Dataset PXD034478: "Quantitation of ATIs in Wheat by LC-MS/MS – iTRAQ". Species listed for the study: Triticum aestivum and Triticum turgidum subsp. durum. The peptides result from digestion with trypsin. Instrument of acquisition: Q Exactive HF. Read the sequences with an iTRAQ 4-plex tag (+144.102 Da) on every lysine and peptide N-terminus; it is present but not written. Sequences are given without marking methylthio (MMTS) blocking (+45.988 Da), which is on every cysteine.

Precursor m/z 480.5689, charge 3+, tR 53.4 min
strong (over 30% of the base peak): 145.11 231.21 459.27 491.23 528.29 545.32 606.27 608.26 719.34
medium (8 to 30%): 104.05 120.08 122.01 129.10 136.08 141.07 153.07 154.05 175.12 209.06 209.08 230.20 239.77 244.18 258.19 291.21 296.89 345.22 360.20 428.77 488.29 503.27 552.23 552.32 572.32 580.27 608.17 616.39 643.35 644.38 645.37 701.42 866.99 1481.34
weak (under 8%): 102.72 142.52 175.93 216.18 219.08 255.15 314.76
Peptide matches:
* ISNCIIDMNAR (very strong)
PTMs: only the fixed ones; Formula: C55[13C]3H102N17[15N]O18S3; Precursor mass error: -0.3 ppm; Explained intensity: 45%; Backbone bonds with an ion: 9 of 10; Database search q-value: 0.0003; Residues the ladder does not order: N9-A10
Explained peaks: 719.34 is y6, 608.26 is b4, 606.27 is y5, 459.27 is b3, 491.23 is y4, 145.11 is cleaved tag, 580.27 is a4, 175.12 is y1, 104.05 is imm M, 345.22 is b2, 230.20 is a1, 258.19 is b1, 360.20 is y3